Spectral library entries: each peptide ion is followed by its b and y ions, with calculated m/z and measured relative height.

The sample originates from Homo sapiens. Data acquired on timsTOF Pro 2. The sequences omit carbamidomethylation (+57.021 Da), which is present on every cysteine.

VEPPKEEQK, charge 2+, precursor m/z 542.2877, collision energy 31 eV
326.171 3 b3
404.214 26 y3
533.257 8 y4
661.352 27 y5
758.404 100 y6
809.404 40 b7
855.457 72 y7
984.500 18 y8

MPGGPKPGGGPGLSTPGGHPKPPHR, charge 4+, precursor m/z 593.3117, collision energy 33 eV
312.178 10 y2
506.283 61 y4
540.297 100 y10^2+
634.336 77 y12^2+
646.327 51 b15^2+
690.878 47 y13^2+
719.389 37 y14^2+
731.431 64 y6
1267.665 26 y12

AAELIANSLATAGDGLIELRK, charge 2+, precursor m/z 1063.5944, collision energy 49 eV
272.124 70 b3
385.208 23 b4
498.292 64 b5
545.341 49 y4
569.329 71 b6
683.372 58 b7
770.404 63 b8
828.530 100 y7
943.557 53 y8
954.525 51 b10
1000.579 61 y9
1055.573 22 b11
1071.616 19 y10
1172.663 34 y11
1243.700 58 y12
1298.659 54 b14
1356.785 28 y13
1557.859 32 y15
1628.897 37 y16

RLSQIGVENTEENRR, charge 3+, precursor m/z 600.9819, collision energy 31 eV
459.723 85 y7^2+
485.283 10 b4
524.244 91 y8^2+
549.799 100 b10^2+
574.306 49 y4
598.367 12 b5
602.289 51 y10^2+
655.389 57 b6
754.457 35 b7
766.377 58 y13^2+
813.913 36 b14^2+
822.919 55 y14^2+
883.500 46 b8
1356.675 60 b12

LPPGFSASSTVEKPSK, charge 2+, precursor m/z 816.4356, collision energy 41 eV
512.287 60 b5
875.483 100 y8
1120.584 20 y11
1267.653 41 y12
1301.674 39 b13

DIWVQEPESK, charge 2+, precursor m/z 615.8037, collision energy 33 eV
234.145 45 y2
415.198 51 b3
460.240 43 y4
589.283 45 y5
642.325 33 b5
717.341 23 y6
816.410 100 y7
1002.489 53 y8

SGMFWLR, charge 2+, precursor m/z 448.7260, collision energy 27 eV
276.101 33 b3
288.203 32 y2
423.170 53 b4
474.282 82 y3
609.249 19 b5
621.351 100 y4
752.391 58 y5
809.413 63 y6

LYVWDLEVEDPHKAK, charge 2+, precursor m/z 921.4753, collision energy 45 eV
277.155 89 b2
580.357 100 y5
824.426 68 y7
1052.537 10 y9
1466.727 77 y12
1496.706 45 b12

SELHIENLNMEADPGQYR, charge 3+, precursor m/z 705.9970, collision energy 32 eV
310.661 31 y5^2+
338.182 29 y2
368.175 23 y6^2+
403.693 4 y7^2+
466.241 31 y3
467.225 16 b4
468.215 18 y8^2+
468.743 23 b8^2+
523.262 16 y4
525.764 21 b9^2+
533.735 40 y9^2+
580.309 16 b5
590.756 3 y10^2+
591.285 28 b10^2+
620.315 100 y5
647.298 35 y11^2+
655.806 33 b11^2+
691.324 22 b12^2+
709.352 11 b6
735.342 57 y6
748.838 24 b13^2+
806.379 78 y7
823.394 30 b7
825.383 16 y14^2+
889.904 21 b16^2+
935.422 27 y8
936.479 16 b8
950.455 22 y16^2+
971.436 25 b17^2+
1050.521 30 b9
1066.462 18 y9
1180.505 18 y10
1181.562 18 b10
1381.642 9 b12
1496.669 12 b13

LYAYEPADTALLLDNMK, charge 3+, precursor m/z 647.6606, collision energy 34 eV
277.155 83 b2
278.153 82 y2
392.196 6 y3
507.223 57 y4
511.255 17 b4
620.307 64 y5
651.342 100 y12^2+
733.391 63 y6
737.350 87 b6
846.475 90 y7
917.512 22 y8
923.415 40 b8
1018.560 80 y9
1024.462 60 b9
1095.499 40 b10
1204.624 41 y11
1208.583 36 b11

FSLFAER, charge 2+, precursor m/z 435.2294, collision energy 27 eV
235.108 43 b2
348.192 50 b3
375.199 74 y3
522.267 100 y4
635.351 54 y5
722.383 67 y6